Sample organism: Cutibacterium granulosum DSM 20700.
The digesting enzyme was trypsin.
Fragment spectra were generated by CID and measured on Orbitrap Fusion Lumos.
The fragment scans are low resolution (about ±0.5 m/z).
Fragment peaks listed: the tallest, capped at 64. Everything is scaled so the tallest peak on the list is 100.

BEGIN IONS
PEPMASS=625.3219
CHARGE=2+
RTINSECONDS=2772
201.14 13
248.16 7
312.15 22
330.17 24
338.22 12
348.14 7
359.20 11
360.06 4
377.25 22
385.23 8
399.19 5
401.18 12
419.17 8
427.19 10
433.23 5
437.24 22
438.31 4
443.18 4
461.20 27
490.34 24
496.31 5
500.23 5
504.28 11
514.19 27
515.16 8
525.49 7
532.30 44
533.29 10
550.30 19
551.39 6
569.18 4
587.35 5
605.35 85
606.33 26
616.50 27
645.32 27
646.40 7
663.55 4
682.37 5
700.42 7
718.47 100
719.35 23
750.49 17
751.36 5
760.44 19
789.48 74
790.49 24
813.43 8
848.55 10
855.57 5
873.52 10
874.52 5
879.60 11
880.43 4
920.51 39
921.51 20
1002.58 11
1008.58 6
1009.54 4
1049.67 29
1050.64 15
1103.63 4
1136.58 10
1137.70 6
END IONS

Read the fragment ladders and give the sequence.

Precursor m/z = 625.3219, charge = 2+, neutral mass = 1248.629 Da.

Beginning at water plus a proton (19.018), read the y ions from the C-terminus:
y2 248.16: +229.14 = possibly D + N, or K/Q + T
y3 377.25: +129.09 = E
y4 490.34: +113.09 = L/I
y5 605.35: +115.01 = D
y6 718.47: +113.12 = L/I
y7 789.48: +71.01 = A
y8 920.51: +131.03 = M
y9 1049.67: +129.16 = E
y10 1136.58: +86.91 = S
Mass difference, last y ion to MH+: 113.06 = L/I

b series (read from the N-terminus; start 1.007, a proton):
b2 201.14: +200.13 = possibly A + E, or L/I + S, or T + V
b3 330.17: +129.03 = E
b4 461.20: +131.03 = M
b5 532.30: +71.10 = A
b6 645.32: +113.02 = L/I
b7 760.44: +115.12 = D
b8 873.52: +113.08 = L/I
b9 1002.58: +129.06 = E
b10 1103.63: +101.05 = T
What is left from the last b ion to MH+ less water: 128.00 = K/Q

The peptide LSEMAIDIETK is the match, with a theoretical mass of 1248.627 Da. Telling L from I or K from Q takes more than these masses.

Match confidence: 99%
Ion assignments: b2+ = 201.14 | y2+ = 248.16 | b3-H2O+ = 312.15 | b3+ = 330.17 | y3-H2O+ = 359.20 | y3-H2O+ isotope = 360.06 | y3+ = 377.25 | a4+ = 433.23 | b4-H2O+ = 443.18 | b4+ = 461.20 | y4+ = 490.34 | a5+ = 504.28 | b5-H2O+ = 514.19 | b5-H2O+ isotope = 515.16 | y9++ = 525.49 | b5+ = 532.30 | b5+ isotope = 533.29 | y5-H2O+ = 587.35 | y5+ = 605.35 | y5+ isotope = 606.33 | precursor-H2O++ = 616.50 | b6+ = 645.32 | b6+ isotope = 646.40 | y6-H2O+ = 700.42 | y6+ = 718.47 | y6+ isotope = 719.35 | b7+ = 760.44 | y7+ = 789.48 | y7+ isotope = 790.49 | b8-H2O+ = 855.57 | b8+ = 873.52 | b8+ isotope = 874.52 | y8+ = 920.51 | y8+ isotope = 921.51 | b9+ = 1002.58 | y9+ = 1049.67 | y9+ isotope = 1050.64 | b10+ = 1103.63 | y10+ = 1136.58 | y10+ isotope = 1137.70